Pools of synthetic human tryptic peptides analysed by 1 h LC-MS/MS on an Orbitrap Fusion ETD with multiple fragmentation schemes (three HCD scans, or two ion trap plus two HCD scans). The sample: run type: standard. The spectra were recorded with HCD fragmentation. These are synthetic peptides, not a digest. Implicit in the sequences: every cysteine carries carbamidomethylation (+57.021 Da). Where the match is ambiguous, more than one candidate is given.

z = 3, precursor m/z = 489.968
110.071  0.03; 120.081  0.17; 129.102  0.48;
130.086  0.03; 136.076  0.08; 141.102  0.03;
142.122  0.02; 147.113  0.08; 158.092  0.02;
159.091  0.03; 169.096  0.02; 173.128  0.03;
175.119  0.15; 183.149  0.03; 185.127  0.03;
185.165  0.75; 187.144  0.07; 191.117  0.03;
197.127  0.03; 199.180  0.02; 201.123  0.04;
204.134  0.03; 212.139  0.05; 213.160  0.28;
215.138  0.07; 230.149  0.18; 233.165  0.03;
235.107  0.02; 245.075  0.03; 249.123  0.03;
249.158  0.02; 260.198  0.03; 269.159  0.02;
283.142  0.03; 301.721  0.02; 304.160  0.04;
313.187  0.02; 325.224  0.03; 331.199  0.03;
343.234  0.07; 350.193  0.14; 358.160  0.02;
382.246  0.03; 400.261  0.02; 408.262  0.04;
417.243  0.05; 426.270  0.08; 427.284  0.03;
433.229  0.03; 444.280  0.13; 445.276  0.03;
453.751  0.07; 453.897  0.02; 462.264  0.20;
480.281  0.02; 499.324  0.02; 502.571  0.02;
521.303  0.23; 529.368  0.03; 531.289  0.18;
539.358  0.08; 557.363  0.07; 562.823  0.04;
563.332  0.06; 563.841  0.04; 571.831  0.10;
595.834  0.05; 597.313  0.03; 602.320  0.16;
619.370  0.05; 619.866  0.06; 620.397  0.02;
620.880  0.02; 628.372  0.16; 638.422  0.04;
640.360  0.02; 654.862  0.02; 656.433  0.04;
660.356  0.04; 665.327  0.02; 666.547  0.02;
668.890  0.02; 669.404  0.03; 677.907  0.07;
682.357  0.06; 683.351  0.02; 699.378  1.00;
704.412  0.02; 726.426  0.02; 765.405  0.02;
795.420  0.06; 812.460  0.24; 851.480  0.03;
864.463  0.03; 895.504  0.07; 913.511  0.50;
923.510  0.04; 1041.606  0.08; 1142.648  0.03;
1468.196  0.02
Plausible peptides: {"LVLTKTLPANLER": "99%"}
Chemical formula: C66H118N18O19 | Theoretical neutral mass: 1466.8821 Da | Matched intensity: 65% | Cleavages seen: 12 of 12 | Residues the ladder does not order: none
Fragment ions:
m/z 141.102: internal-PA-CO
m/z 158.092: y1-NH3
m/z 169.096: internal-PA
m/z 175.119: y1
m/z 185.165: a2
m/z 187.144: internal-LT-CO
m/z 197.127: internal-LT-H2O
m/z 212.139: internal-TK-H2O
m/z 213.160: b2
m/z 215.138: internal-LT
m/z 230.149: internal-TK
m/z 283.142: internal-PAN
m/z 304.160: y2
m/z 313.187: internal-TKT-H2O
m/z 325.224: internal-LTK-H2O
m/z 331.199: internal-TKT
m/z 343.234: internal-LTK
m/z 350.193: y6++
m/z 417.243: y3
m/z 444.280: internal-LTKT
m/z 521.303: y9++
m/z 531.289: y4
m/z 562.823: y10-H2O++
m/z 571.831: y10++
m/z 602.320: y5
m/z 619.370: y11-H2O++
m/z 619.866: y11-NH3++
m/z 628.372: y11++
m/z 638.422: b6-H2O
m/z 656.433: b6
m/z 677.907: y12++
m/z 682.357: y6-NH3
m/z 699.378: y6
m/z 812.460: y7
m/z 895.504: y8-H2O
m/z 913.511: y8
m/z 1041.606: y9
m/z 1142.648: y10